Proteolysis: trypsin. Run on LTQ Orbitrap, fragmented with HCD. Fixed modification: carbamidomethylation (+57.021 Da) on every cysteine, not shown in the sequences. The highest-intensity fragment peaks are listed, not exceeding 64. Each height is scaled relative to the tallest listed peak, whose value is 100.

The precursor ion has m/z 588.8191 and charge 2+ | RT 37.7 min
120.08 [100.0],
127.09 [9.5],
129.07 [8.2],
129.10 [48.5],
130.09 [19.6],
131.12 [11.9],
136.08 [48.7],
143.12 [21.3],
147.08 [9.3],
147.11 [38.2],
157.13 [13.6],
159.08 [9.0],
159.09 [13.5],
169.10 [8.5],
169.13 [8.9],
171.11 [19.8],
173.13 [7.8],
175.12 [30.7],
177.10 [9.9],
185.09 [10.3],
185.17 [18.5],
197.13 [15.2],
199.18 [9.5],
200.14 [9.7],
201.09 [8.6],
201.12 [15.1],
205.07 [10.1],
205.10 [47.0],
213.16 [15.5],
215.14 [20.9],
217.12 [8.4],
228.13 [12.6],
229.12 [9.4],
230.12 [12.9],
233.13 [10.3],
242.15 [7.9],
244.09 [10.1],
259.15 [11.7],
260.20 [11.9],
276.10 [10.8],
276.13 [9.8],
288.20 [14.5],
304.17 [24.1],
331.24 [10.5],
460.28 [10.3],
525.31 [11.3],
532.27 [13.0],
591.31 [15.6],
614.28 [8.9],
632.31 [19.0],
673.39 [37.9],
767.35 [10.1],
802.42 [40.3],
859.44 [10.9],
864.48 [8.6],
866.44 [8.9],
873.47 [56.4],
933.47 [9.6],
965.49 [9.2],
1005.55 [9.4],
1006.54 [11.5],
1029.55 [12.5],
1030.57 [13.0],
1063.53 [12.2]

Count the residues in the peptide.
Residue count: 12.

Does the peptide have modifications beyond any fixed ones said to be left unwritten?
No, there is none to report.

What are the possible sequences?
FGVAEGGVEALK
Assignment confidence: very high, 99%

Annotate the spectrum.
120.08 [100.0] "imm. F",
127.09 [9.5] "unassigned",
129.07 [8.2] "unassigned",
129.10 [48.5] "y1-18",
130.09 [19.6] "y1-17",
131.12 [11.9] "unassigned",
136.08 [48.7] "unassigned",
143.12 [21.3] "unassigned",
147.08 [9.3] "unassigned",
147.11 [38.2] "y1",
157.13 [13.6] "unassigned",
159.08 [9.0] "unassigned",
159.09 [13.5] "unassigned",
169.10 [8.5] "unassigned",
169.13 [8.9] "unassigned",
171.11 [19.8] "unassigned",
173.13 [7.8] "unassigned",
175.12 [30.7] "unassigned",
177.10 [9.9] "a2",
185.09 [10.3] "unassigned",
185.17 [18.5] "unassigned",
197.13 [15.2] "unassigned",
199.18 [9.5] "unassigned",
200.14 [9.7] "unassigned",
201.09 [8.6] "unassigned",
201.12 [15.1] "unassigned",
205.07 [10.1] "unassigned",
205.10 [47.0] "b2",
213.16 [15.5] "unassigned",
215.14 [20.9] "unassigned",
217.12 [8.4] "unassigned",
228.13 [12.6] "int. GVA",
229.12 [9.4] "unassigned",
230.12 [12.9] "unassigned",
233.13 [10.3] "unassigned",
242.15 [7.9] "unassigned",
244.09 [10.1] "int. EGG",
259.15 [11.7] "unassigned",
260.20 [11.9] "y2",
276.10 [10.8] "unassigned",
276.13 [9.8] "unassigned",
288.20 [14.5] "unassigned",
304.17 [24.1] "b3",
331.24 [10.5] "y3",
460.28 [10.3] "y4",
525.31 [11.3] "unassigned",
532.27 [13.0] "unassigned",
591.31 [15.6] "unassigned",
614.28 [8.9] "unassigned",
632.31 [19.0] "unassigned",
673.39 [37.9] "y7",
767.35 [10.1] "unassigned",
802.42 [40.3] "y8",
859.44 [10.9] "unassigned",
864.48 [8.6] "unassigned",
866.44 [8.9] "unassigned",
873.47 [56.4] "y9",
933.47 [9.6] "unassigned",
965.49 [9.2] "unassigned",
1005.55 [9.4] "unassigned",
1006.54 [11.5] "unassigned",
1029.55 [12.5] "y11",
1030.57 [13.0] "unassigned",
1063.53 [12.2] "unassigned"

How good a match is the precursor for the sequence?
Using the theoretical m/z of 588.8166, one obtains an error of +4.3 ppm.